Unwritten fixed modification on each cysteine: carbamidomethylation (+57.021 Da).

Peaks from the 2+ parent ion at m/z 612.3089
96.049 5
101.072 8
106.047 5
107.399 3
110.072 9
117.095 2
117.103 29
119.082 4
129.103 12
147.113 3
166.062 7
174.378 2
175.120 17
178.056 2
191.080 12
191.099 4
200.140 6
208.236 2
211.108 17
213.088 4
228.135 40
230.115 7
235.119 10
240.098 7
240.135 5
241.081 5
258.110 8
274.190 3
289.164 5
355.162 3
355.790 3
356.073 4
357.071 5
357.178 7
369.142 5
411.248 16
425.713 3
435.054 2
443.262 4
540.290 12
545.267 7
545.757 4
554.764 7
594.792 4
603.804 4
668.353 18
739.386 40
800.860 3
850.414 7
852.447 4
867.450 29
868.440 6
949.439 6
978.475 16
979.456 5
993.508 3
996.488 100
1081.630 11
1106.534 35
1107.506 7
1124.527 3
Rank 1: VQEQAQEHVR
Est. probability: 99%
PTMs: none | Explained intensity: 66% | From protein: Transcriptional regulator YqjI (yqjI1, A0ABY3Z0D6) | Position in protein: 214-223 | Organism: Streptomyces rimosus | Measured neutral mass: 1222.603 Da | Order not shown by the fragments: V1-Q2
Matched peaks:
  101.072 imm. Q
  110.072 imm. H
  175.120 y(1)
  200.140 a(2)
  211.108 b(2)-NH3
  228.135 b(2)
  230.115 int. QE-CO
  240.098 int. QE-H2O
  258.110 int. QE
  274.190 y(2)
  357.178 b(3)
  411.248 y(3)
  425.713 y(7)-NH3^2
  540.290 y(4)
  603.804 parent-NH3^2
  668.353 y(5)
  739.386 y(6)
  850.414 y(7)-NH3
  867.450 y(7)
  978.475 y(8)-H2O
  979.456 y(8)-NH3
  996.488 y(8)
  1106.534 y(9)-H2O

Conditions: The sample was obtained from Streptomyces rimosus subsp. rimosus. Recorded for this sample: material: cells. enzyme=trypsin. Spectra from Q Exactive HF. Peaks come from MaxQuant's processed lists, in which most multiply charged fragments are given as 1+.